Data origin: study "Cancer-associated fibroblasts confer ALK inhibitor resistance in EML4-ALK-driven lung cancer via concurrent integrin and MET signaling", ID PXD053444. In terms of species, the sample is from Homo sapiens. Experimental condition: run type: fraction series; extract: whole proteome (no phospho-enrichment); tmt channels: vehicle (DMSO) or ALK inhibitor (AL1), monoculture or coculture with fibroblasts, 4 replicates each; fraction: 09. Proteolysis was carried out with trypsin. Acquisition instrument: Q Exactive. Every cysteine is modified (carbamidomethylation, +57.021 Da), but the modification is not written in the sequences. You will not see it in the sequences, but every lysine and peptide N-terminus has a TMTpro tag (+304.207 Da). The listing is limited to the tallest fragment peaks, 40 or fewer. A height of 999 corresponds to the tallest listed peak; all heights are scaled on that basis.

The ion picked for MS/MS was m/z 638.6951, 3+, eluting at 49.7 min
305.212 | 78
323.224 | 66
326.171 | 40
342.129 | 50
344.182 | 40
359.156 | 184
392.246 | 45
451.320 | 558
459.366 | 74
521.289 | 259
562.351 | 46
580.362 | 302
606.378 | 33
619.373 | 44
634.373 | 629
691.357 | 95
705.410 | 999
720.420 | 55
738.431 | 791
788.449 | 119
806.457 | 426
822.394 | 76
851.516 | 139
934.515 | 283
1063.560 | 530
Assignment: SEIATQELTGEK - very high, 99%
Modifications: only the fixed ones
Chemical formula: C70[13C]14H142N16[15N]4O29
Calculated mass: 1913.0603 Da
Mass error: +1.7 ppm
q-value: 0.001
Measured neutral mass: 1913.063 Da
What each peak is:
intact tag: 305.212
int. ELT-H2O: 326.171
int. ELT: 344.182
int. TQE: 359.156
b1: 392.246
y1: 451.320
b2: 521.289
y2-H2O: 562.351
y2: 580.362
a3: 606.378
y3-H2O: 619.373
b3: 634.373
b4: 705.410
y4-H2O: 720.420
y4: 738.431
b5-H2O: 788.449
b5: 806.457
y5: 851.516
b6: 934.515
b7: 1063.560